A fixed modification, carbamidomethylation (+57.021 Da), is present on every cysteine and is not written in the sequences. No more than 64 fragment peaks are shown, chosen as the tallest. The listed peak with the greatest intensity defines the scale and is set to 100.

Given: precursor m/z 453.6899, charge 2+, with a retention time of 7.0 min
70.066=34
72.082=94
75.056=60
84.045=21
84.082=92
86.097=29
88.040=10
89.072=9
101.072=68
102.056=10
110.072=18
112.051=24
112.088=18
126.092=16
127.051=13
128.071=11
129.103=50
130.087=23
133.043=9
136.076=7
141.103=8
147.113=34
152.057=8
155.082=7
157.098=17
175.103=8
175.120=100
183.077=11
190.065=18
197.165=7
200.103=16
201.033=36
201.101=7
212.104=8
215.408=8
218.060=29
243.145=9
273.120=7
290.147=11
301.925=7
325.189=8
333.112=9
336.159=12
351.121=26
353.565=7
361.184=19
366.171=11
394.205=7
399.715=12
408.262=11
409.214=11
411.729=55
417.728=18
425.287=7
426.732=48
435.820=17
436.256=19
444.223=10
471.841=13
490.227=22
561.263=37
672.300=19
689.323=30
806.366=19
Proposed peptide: GCQAEADR
Conf.: 99%
Elemental formula: C33H55N13O15S; Monoisotopic mass: 905.3661 Da; Share of listed intensity explained: 31%; Bond coverage: 6 of 7; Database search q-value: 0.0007; Taxon: Homo sapiens
Fragment assignments: {"Imm-E-H2O": 84.05, "Imm-D": 88.04, "Imm-Q": 101.07, "Imm-E": 102.06, "Imm-R-NH3": 112.09, "Imm-C(cam)": 133.04, "y(1)+": 175.12, "a(2)+": 190.07, "b(2)+": 218.06, "y(2)-NH3+": 273.12, "y(2)+": 290.15, "y(6)-H2O++": 336.16, "y(3)+": 361.18, "y(4)+": 490.23, "y(5)+": 561.26, "y(6)-NH3+": 672.30, "y(6)+": 689.32}

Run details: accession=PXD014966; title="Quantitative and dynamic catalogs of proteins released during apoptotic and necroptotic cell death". Organism of origin: Homo sapiens. The sample: time: 1 h; method: label-free. Digestion was done with trypsin. Fragmentation method: HCD.